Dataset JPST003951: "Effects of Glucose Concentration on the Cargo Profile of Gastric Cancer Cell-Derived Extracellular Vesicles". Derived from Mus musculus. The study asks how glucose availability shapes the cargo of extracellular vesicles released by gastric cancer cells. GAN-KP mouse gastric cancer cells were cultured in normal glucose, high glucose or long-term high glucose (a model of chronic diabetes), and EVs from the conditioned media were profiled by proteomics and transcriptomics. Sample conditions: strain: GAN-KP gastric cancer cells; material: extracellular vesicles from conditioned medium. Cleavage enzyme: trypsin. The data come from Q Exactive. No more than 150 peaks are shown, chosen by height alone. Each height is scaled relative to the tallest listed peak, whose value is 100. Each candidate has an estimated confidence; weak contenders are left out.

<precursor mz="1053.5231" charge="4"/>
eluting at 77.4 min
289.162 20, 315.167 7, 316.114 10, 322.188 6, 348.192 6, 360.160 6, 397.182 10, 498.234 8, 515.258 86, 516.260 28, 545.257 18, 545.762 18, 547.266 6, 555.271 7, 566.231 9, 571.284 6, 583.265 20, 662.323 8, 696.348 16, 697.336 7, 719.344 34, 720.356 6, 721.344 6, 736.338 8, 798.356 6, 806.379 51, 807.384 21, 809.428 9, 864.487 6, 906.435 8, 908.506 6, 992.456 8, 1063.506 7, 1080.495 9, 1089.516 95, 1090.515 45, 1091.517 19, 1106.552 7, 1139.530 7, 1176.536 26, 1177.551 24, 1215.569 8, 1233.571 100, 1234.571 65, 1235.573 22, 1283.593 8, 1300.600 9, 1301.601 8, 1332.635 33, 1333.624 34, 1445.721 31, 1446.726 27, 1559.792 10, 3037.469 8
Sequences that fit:
1) IFSGPSSEQFGYSVQQLTNPQGNWLLVGSPWSGFPENR (prob. 0.90)
Mods: none
Molecular formula: C192H276N50O58
Calculated monoisotopic mass: 4210.0185 Da
Explained intensity: 80%
Bond coverage: 14 of 37
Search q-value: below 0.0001
From protein: Integrin alpha-2 (Itga2, Q62469)
Protein positions: 36-73
Species: Mus musculus
Residues the ladder does not order: I1-S3, G4-F10, G11-Y12, S13-L25, P35-E36, N37-R38
Annotation:
* 289.16 = y2
* 315.17 = int(SVQ)
* 348.19 = b3
* 397.18 = int(NPQG)
* 498.23 = y4-NH3
* 515.26 = y4
* 516.26 = y4 M+1
* 545.26 = y9++
* 545.76 = y9++ M+1
* 571.28 = b6-H2O
* 583.27 = int(PQGNW)
* 662.32 = y5
* 696.35 = int(PQGNWL)
* 719.34 = y6
* 806.38 = y7
* 807.38 = y7 M+1
* 992.46 = y8
* 1080.50 = b10
* 1089.52 = y9
* 1090.52 = y9 M+1
* 1091.52 = y9 M+2
* 1176.54 = y10
* 1215.57 = y11-H2O
* 1233.57 = y11
* 1234.57 = y11 M+1
* 1235.57 = y11 M+2
* 1300.60 = b12
* 1301.60 = b12 M+1
* 1332.64 = y12
* 1445.72 = y13
* 1446.73 = y13 M+1